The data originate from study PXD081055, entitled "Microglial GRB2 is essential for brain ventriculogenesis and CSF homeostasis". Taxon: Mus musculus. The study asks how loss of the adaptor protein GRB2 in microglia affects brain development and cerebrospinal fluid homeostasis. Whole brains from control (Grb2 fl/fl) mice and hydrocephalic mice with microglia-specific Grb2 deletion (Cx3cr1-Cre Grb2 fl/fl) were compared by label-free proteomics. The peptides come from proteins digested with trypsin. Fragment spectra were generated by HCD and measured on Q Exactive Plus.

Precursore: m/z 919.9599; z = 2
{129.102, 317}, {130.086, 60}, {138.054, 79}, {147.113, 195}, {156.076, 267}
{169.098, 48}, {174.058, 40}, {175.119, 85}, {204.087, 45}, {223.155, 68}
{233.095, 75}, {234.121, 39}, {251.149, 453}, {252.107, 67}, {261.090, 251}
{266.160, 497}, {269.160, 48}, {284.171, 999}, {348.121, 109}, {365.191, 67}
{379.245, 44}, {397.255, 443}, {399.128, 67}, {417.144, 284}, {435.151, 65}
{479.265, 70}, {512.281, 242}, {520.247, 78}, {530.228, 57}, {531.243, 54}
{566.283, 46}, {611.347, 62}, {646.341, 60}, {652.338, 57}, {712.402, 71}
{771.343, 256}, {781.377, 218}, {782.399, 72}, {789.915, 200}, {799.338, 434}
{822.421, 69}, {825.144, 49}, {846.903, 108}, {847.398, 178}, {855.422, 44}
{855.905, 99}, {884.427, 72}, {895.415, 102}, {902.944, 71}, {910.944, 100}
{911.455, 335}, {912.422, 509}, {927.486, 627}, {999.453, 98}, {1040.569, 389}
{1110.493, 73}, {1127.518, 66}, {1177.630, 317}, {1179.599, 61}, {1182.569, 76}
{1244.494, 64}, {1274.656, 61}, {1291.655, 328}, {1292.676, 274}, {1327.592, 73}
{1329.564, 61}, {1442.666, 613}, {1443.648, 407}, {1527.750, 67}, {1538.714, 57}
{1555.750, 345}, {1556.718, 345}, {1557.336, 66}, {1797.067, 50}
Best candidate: MESSINHISQTVDIHK [very strong, 99%]
Modifications: none
Calculated mass: 1837.8992 Da
Mass error: +3.3 ppm
Bonds covered: 14 of 15
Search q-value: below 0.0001
Measured neutral mass: 1837.905 Da
Order not fixed by the main ion series: M1-E2
Identified fragments: 284.171 y2, 927.486 y8, 1442.666 b13, 912.422 b8, 266.160 y2-H2O, 251.149 int HI, 397.255 y3, 799.338 b7, 1040.569 y9, 1555.750 b14, 1177.630 y10, 129.102 y1-H2O, 417.144 b4-H2O, 771.343 a7, 261.090 b2, 512.281 y4, 789.915 y14²⁺, 147.113 y1, 847.398 b15²⁺ 13C, 348.121 b3, 846.903 b15²⁺, 910.944 prec-H2O²⁺, 999.453 b9, 233.095 a2, 1110.493 b10-NH3, 884.427 a8, 712.402 y6, 223.155 int HI-CO, 252.107 int NH, 1527.750 a14, 365.191 int INH, 1127.518 b10, 435.151 b4, 611.347 y5, 1274.656 y11-NH3, 130.086 y1-NH3, 646.341 y11²⁺, 1538.714 b14-NH3, 530.228 b5-H2O, 379.245 y3-H2O